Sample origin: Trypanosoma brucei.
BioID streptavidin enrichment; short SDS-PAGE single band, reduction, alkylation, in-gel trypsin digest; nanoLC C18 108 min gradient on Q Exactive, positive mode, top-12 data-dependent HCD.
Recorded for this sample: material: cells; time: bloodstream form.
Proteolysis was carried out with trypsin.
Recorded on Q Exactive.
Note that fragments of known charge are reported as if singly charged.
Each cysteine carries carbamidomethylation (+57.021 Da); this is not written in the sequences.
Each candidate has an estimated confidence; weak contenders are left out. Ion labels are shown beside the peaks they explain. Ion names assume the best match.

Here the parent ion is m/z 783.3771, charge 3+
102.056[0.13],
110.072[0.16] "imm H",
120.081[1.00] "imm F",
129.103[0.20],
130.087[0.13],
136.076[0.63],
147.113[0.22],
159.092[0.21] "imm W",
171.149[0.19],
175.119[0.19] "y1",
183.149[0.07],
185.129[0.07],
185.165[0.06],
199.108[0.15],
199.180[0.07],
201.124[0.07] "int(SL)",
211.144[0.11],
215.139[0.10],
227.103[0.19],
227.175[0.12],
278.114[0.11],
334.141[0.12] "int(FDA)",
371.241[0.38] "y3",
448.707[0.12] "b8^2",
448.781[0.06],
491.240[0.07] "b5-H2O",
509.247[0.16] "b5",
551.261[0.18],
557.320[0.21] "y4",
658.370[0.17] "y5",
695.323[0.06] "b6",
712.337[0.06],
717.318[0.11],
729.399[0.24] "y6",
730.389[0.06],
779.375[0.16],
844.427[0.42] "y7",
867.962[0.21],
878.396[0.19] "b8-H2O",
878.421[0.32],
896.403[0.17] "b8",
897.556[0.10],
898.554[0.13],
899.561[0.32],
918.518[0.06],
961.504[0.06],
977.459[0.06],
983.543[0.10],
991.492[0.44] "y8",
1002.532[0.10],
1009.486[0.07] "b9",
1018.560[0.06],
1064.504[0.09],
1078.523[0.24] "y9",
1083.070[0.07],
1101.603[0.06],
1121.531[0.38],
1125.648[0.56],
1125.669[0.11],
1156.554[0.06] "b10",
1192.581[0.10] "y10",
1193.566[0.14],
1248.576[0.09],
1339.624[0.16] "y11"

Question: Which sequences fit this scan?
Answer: HGQSVWNSLFNSFDATWPVR
Confidence in the match: 99%

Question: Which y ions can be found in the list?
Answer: y1, y3, y4, y5, y6, y7, y8, y9, y10 and y11.

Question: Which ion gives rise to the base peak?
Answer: Ion imm F is the peak at m/z 120.081: the immonium ion of phenylalanine.

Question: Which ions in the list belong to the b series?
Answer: b5, b6, b8, b9 and b10.